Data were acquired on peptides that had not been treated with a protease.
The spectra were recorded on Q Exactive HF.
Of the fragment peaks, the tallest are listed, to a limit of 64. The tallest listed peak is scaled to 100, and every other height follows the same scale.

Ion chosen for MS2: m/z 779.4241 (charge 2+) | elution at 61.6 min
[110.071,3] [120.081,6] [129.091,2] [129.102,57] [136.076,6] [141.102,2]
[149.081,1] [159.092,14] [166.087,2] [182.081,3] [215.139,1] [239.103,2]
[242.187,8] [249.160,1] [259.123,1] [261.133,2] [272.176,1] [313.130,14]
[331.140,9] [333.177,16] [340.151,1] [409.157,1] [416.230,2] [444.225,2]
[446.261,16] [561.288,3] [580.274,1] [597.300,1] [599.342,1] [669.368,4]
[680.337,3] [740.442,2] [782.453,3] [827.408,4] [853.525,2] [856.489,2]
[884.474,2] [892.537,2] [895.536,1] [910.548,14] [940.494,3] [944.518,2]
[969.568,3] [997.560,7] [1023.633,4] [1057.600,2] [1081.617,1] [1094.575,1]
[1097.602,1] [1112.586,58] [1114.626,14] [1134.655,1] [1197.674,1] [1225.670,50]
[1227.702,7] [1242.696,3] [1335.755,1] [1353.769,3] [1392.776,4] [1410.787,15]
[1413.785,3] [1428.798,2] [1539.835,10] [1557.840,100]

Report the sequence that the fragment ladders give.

The precursor at m/z 779.4241, charge 2+, has a neutral mass of 1556.834 Da.

y ions in order from the C-terminus, measured from water plus a proton (19.018):
y? 333.177: +314.159 = perhaps K + W (order unknown)
y? 446.261: +113.084 = L/I
y? 561.288: +115.027 = D
y? 944.518: +383.230 = a stretch that the mass alone does not identify
y? 1057.600: +113.082 = L/I
y? 1114.626: +57.026 = G
y? 1227.702: +113.076 = L/I
y? 1413.785: +186.083 = W
Remainder from the last y ion to MH+: 144.06 = perhaps G + S (order unknown)

b series, read from the N-terminus, beginning at a proton (1.007):
b? 331.140: +330.133 = a stretch that the mass alone does not identify
b? 444.225: +113.085 = L/I
b? 884.474: +440.249 = a stretch that the mass alone does not identify
b? 997.560: +113.086 = L/I
b? 1112.586: +115.026 = D
b? 1225.670: +113.084 = L/I
b? 1353.769: +128.099 = K
b? 1410.787: +57.018 = G
Remaining mass between the last b ion and MH+ - H2O: 129.04 = E

Across the two ladders, b 884.474 to the complement of y 944.518: 270.14 = perhaps N + R (order unknown)

So far the sequence reads [144.06]WLGL[270.14]LDLKGE, with masses in place of the unread parts. L = Leu or Ile.

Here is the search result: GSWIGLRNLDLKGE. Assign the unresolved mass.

Gap 144.06 -> GS (144.053)
Gap 270.14 -> RN (270.144)
Its calculated mass is 1556.831 Da, and the precursor gives 1556.834.

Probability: 99%
Peaks accounted for:
- immonium W, 159.09
- int LK, 242.19
- b3-H2O+, 313.13
- b3+, 331.14
- y3+, 333.18
- a4+, 416.23
- b4+, 444.23
- y4+, 446.26
- y5+, 561.29
- b8+, 884.47
- y8+, 944.52
- a9+, 969.57
- b9+, 997.56
- y9+, 1057.60
- b10-H2O+, 1094.58
- y10-NH3+, 1097.60
- b10+, 1112.59
- y10+, 1114.63
- a11+, 1197.67
- b11+, 1225.67
- y11+, 1227.70
- b12-H2O+, 1335.76
- b12+, 1353.77
- b13-H2O+, 1392.78
- b13+, 1410.79
- y12+, 1413.79
- p+, 1557.84